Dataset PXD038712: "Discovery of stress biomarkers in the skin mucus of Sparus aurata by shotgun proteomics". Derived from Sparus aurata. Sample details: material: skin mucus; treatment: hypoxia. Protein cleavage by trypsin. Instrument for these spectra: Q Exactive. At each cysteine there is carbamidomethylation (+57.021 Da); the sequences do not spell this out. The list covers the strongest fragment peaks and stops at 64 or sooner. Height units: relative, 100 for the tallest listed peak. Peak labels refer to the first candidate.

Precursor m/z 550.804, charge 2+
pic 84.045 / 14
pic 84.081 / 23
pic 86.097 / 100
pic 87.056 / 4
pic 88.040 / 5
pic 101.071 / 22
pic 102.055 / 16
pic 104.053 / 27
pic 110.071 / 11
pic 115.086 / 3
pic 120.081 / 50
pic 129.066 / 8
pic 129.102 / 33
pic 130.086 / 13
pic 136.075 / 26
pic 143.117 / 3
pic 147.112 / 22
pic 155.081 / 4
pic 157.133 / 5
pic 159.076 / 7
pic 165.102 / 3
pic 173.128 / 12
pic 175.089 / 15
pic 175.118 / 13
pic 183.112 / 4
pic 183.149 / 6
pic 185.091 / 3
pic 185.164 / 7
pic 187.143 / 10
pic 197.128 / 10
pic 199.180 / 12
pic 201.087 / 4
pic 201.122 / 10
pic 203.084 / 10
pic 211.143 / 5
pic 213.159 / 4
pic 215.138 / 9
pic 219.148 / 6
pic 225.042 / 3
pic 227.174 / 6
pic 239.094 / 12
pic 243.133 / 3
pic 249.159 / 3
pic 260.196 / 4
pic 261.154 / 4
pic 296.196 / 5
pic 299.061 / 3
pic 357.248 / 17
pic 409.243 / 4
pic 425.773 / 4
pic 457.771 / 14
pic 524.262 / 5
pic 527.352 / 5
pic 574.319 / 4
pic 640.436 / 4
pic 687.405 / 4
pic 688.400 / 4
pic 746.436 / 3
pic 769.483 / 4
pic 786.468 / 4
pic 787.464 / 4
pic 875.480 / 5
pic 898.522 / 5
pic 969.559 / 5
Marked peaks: y1 = 147.112 | y2 = 260.196 | y3 = 357.248 | y5 = 527.352 | y6 = 640.436 | y7 = 769.483 | y8 = 898.522 | y9 = 969.559 | b2 = 203.084 | y1-H2O = 129.102 | y1-NH3 = 130.086 | a2 = 175.089 | E-H2O immonium = 84.045 | K-NH3 immonium = 84.081 | L/I immonium = 86.097 | E immonium = 102.055 | M immonium = 104.053
ID: MAEELGLPIK
Probability correct: 0.99
Modifications: none
Monoisotopic mass: 1099.5947 Da
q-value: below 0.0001
Source protein: N-acyl-aliphatic-L-amino acid amidohydrolase (ACY1, A0A671YCV1)
Residues: 123-132
Species: Sparus aurata
Neutral mass: 1099.593 Da
Residues whose order the peaks leave open: G6-L7